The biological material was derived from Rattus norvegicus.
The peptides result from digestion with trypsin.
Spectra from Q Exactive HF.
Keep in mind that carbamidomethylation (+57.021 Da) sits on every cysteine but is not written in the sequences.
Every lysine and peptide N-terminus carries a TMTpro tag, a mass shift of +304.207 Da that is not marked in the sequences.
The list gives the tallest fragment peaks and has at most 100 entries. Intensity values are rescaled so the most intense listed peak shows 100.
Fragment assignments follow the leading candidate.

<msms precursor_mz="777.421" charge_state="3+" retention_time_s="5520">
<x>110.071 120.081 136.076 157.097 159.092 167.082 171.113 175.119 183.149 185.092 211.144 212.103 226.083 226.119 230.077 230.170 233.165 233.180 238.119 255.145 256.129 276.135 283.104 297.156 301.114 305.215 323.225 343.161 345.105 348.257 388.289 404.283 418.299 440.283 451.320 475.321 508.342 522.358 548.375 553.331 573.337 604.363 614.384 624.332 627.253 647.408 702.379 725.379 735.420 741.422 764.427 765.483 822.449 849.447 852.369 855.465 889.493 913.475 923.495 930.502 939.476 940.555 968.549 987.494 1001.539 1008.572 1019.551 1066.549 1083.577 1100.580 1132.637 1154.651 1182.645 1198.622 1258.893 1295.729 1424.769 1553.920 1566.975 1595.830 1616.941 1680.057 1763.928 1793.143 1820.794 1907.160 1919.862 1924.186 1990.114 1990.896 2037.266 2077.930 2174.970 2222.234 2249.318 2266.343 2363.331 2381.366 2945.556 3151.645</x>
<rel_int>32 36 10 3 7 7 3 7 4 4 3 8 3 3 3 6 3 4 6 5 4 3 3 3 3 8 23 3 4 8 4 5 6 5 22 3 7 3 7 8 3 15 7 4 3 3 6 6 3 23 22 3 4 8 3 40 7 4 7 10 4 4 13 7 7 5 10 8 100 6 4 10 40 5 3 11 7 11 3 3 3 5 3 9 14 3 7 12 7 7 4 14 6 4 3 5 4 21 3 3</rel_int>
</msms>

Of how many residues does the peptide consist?
Residue count: 19.

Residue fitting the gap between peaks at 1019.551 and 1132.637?
A residue mass of 113.084, that of leucine or isoleucine (L/I), matches the observed gap of 113.086.

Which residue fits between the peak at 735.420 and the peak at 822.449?
It works out to 87.029, which fits serine (S) (residue mass 87.032).

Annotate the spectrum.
{"110.071": "immonium H", "120.081": "immonium F", "255.145": "y2", "305.215": "cleaved tag", "553.331": "b2", "735.420": "y7", "764.427": "b4", "822.449": "y8", "923.495": "y9", "930.502": "b6-H2O", "1001.539": "b7-H2O", "1019.551": "b7", "1132.637": "b8", "1198.622": "y11", "1595.830": "b12", "1763.928": "b14"}

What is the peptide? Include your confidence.
FTPNPSAIFQTSAPQALHV
Estimated confidence: confident

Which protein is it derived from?
MAP6 domain containing 1 (Map6d1, A0ABK0L8G5), residues 173 to 191.